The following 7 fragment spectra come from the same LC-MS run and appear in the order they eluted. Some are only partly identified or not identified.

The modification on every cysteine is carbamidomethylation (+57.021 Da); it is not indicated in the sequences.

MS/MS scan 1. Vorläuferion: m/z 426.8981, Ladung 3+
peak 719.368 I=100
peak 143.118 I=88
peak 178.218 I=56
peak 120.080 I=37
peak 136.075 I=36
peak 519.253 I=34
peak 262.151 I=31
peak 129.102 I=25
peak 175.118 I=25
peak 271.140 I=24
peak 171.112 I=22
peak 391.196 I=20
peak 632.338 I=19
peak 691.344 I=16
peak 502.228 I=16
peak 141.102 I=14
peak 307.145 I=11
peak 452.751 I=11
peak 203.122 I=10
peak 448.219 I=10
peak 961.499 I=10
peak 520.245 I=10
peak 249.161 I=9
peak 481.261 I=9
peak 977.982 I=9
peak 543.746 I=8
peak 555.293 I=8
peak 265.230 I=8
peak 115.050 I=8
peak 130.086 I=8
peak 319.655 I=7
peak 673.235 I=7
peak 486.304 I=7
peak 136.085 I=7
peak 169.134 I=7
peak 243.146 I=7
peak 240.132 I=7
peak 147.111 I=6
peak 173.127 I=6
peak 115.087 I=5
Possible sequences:
#1 AVFK[GG]SLQESR (prob. 0.99)
Mods: a diglycine remnant of ubiquitin on K4 | Cleavages seen: 8 of 9 | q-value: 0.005 | Organism: Homo sapiens | Order taken from the database: A1-V2
Matched peaks: 120.080 [immonium F] | 143.118 [a2] | 171.112 [b2] | 175.118 [y1] | 262.151 [y2] | 391.196 [y3] | 481.261 [y7++] | 502.228 [y4-NH3] | 519.253 [y4] | 632.338 [y5] | 719.368 [y6] | 961.499 [y7]

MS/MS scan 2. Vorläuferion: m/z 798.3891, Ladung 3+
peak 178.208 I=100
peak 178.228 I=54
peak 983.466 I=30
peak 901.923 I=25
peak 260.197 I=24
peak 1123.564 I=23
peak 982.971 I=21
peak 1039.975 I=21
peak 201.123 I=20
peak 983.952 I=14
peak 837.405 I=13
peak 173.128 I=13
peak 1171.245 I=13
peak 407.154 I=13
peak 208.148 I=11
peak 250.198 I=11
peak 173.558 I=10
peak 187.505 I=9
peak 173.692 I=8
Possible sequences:
#1 LSLNYECFK[GG]TDFKEQDIK selected as M+1 (prob. 0.85)
#2 anything else (prob. 0.15)
Mods: a diglycine remnant of ubiquitin on K9 | Cleavages seen: 5 of 17 | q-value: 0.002 | Organism: Homo sapiens | Order taken from the database: L1-S2, Y5-K9, T10-D16, I17-K18
Matched peaks: 173.128 [a2] | 201.123 [b2] | 260.197 [y2] | 407.154 [int. NYE] | 982.971 [y14++] | 983.466 [y14++ 13C] | 1039.975 [y15++] | 1123.564 [y9]

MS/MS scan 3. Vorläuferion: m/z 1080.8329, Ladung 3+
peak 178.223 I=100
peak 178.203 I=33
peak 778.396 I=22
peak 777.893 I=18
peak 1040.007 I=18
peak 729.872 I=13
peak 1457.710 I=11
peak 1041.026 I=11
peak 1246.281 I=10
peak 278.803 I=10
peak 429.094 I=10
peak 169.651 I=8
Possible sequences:
#1 K[GG]NDFYSYEPPSENPPPETGESVCLQLK selected as M+1 (prob. 0.60)
#2 anything else (prob. 0.40)
Matched peaks: 777.893 [y14++] | 778.396 [y14++ 13C] | 1040.007 [y19++] | 1457.710 [y13]

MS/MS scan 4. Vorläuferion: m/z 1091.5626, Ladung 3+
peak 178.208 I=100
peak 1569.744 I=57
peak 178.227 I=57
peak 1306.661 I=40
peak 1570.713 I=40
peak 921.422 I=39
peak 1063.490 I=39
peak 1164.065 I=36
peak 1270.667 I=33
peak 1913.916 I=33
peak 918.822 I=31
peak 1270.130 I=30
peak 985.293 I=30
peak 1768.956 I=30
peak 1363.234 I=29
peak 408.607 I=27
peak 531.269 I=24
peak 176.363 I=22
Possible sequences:
#1 VGTYQLAIVAK[GG]HHGIPFYVAAPSSSCDLR selected as M+1 (prob. 0.60)
#2 anything else (prob. 0.40)
Matched peaks: 921.422 [y8] | 1063.490 [y10] | 1164.065 [y20++] | 1270.130 [y22++] | 1569.744 [y14]

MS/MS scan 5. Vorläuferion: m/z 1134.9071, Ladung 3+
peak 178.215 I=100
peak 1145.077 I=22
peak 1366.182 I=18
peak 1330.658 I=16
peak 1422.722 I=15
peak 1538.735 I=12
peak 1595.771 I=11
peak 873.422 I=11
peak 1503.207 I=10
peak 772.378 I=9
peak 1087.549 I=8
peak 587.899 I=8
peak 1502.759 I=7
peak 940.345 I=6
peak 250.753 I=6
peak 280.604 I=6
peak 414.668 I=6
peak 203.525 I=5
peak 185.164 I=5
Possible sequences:
#1 LVNACLAEELPHIHAFEQK[GG]TLTPDQWAR selected as M+1 (prob. 0.85)
#2 anything else (prob. 0.15)
Mods: a diglycine remnant of ubiquitin on K19 | Cleavages seen: 7 of 27 | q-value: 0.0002 | Organism: Homo sapiens | Order taken from the database: L1-C5, E8-L10, P11-K19, T20-L21, P23-R28
Matched peaks: 185.164 [a2] | 772.378 [y6] | 873.422 [y7] | 1087.549 [y9] | 1145.077 [y18++] | 1330.658 [y21++] | 1366.182 [y22++] | 1422.722 [y23++]

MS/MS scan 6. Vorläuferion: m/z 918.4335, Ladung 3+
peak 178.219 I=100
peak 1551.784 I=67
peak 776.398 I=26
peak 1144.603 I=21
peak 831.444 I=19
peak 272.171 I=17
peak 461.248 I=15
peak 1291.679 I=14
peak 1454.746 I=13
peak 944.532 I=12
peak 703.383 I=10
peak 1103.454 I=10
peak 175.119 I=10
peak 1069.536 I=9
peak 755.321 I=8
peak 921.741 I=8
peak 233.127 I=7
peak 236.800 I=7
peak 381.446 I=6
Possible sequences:
#1 M[Oxidation]SNYDTDLFVPYFEAIQK[GG]GTGAR (prob. 0.90)
Mods: oxidation on M1 and a diglycine remnant of ubiquitin on K18 | Cleavages seen: 10 of 22 | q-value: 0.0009 | Organism: Homo sapiens | Order taken from the database: M1-F9, E14-A15, G19-A22
Matched peaks: 175.119 [y1] | 461.248 [y5] | 703.383 [y6] | 776.398 [y13++] | 831.444 [y7] | 944.532 [y8] | 1103.454 [b9] | 1144.603 [y10] | 1291.679 [y11] | 1454.746 [y12] | 1551.784 [y13]

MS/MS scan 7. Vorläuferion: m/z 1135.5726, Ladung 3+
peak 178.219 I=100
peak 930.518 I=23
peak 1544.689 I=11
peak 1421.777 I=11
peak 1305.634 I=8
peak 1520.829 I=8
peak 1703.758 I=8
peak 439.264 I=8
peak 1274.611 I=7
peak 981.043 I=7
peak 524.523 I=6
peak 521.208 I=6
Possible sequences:
#1 IMDHVEESLCSAATPK[GG]VTQALNVLTTTFGR selected as M+1 (prob. 0.60)
#2 anything else (prob. 0.40)
Matched peaks: 439.264 [int. PK[GG]V] | 930.518 [y16++] | 981.043 [y17++] | 1421.777 [y13] | 1520.829 [y14] | 1544.689 [b14]

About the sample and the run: Sample origin: Homo sapiens. Sample conditions: strain: HEK293T; material: cells; genotype: mysterin RING finger mutant (H4014N) overexpression; extract: K-ε-GG ubiquitin remnant peptide enrichment. Proteolytic enzyme: trypsin. Instrument = Orbitrap Fusion Lumos; fragmentation = HCD.